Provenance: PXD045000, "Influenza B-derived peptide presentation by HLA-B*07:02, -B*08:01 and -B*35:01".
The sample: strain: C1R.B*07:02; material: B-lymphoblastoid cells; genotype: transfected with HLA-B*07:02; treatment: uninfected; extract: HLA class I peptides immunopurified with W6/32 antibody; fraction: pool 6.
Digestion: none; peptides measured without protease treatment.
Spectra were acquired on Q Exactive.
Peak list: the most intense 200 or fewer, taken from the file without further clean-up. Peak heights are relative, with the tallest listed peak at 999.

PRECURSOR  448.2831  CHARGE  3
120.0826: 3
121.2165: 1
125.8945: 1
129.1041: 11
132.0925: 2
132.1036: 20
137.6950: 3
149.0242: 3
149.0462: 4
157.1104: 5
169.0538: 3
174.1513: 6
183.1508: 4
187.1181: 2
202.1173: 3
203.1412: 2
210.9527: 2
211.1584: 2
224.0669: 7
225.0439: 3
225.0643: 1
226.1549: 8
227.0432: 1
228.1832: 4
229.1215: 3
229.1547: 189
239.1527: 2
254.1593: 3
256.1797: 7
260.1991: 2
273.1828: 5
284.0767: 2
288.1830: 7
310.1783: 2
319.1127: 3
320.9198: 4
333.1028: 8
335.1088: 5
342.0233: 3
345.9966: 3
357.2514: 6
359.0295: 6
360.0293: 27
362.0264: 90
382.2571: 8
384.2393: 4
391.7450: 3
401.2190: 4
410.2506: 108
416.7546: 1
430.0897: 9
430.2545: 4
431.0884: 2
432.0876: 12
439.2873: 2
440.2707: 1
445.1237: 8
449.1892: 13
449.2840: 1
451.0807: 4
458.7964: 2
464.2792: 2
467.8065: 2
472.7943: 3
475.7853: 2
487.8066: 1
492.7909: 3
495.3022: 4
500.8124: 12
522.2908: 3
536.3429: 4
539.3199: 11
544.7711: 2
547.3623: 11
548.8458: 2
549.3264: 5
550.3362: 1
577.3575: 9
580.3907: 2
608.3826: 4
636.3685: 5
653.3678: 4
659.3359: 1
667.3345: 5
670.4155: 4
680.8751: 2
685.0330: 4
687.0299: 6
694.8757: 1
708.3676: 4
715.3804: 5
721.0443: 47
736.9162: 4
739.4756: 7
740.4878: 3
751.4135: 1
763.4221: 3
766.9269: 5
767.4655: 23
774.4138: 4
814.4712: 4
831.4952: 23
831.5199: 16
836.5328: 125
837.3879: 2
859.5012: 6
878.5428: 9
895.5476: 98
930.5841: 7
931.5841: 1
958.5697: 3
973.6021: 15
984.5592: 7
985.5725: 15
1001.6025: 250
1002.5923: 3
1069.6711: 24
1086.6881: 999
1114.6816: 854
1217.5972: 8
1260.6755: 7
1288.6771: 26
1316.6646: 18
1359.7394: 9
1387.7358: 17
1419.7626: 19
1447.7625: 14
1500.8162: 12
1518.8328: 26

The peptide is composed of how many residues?
The peptide has 13 residues.

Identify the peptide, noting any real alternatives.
{"RVPGPPARLGLPL": "confident"}

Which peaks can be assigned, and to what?
132.1036 → y1
229.1547 → y2
739.4756 → y7
836.5328 → y8
256.1797 → b2
410.2506 → b4
254.1593 → b5 2+
831.4952 → b8
472.7943 → b9 2+
1001.6025 → b10
1114.6816 → b11
239.1527 → b2-NH3
814.4712 → b8-NH3
464.2792 → b9-NH3 2+
492.7909 → b10-NH3 2+
548.8458 → b11-H2O 2+
549.3264 → b11-NH3 2+
228.1832 → a2
382.2571 → a4
973.6021 → a10
1086.6881 → a11
495.3022 → internal PARLG

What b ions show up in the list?
b2, b4, b5, b8, b9, b10 and b11.

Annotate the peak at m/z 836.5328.
Peak m/z 836.5328 -> y8: the last 8 residues (PARLGLPL), charge 1+.

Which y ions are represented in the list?
y1, y2, y7 and y8.

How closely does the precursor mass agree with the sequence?
Calculated m/z: 448.2821; error: +2.2 ppm.